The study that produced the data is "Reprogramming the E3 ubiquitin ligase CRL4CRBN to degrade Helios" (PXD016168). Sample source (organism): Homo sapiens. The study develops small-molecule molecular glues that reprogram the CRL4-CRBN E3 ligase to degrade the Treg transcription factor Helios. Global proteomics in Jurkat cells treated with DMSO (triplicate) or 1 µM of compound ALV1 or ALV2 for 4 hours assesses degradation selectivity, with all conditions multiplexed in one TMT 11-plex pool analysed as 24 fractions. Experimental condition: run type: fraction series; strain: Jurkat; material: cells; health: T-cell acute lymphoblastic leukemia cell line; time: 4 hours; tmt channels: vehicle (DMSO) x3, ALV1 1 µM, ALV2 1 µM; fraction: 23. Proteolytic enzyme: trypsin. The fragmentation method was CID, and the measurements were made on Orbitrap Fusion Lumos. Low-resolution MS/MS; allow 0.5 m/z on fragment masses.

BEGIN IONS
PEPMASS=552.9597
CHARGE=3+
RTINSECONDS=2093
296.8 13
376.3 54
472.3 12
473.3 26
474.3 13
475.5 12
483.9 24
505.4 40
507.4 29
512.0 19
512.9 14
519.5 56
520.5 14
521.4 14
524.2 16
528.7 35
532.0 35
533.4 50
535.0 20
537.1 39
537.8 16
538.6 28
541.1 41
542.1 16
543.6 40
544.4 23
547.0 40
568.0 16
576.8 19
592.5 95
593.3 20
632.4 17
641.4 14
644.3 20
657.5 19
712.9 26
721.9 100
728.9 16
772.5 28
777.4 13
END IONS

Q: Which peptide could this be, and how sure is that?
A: LTEQELHDVSEK(tmt)
Estimated confidence: 99%
Alternative assignments: -

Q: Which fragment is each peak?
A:
- y10++, 721.9
- y3+, 592.5
- y1+, 376.3
- b9++, 533.4
- precursor-H2O+++, 547.0
- y2+, 505.4
- y7++, 528.7
- y11++, 772.5
- b8++, 483.9
- b10++, 576.8
- y9++, 657.5
- b10-H2O++, 568.0
- b11++, 641.4
- y3++, 296.8
- b4+ or y6++, 472.3

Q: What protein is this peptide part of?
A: Centrosomal protein of 95 kDa (CEP95, Q96GE4), residues 363 to 374.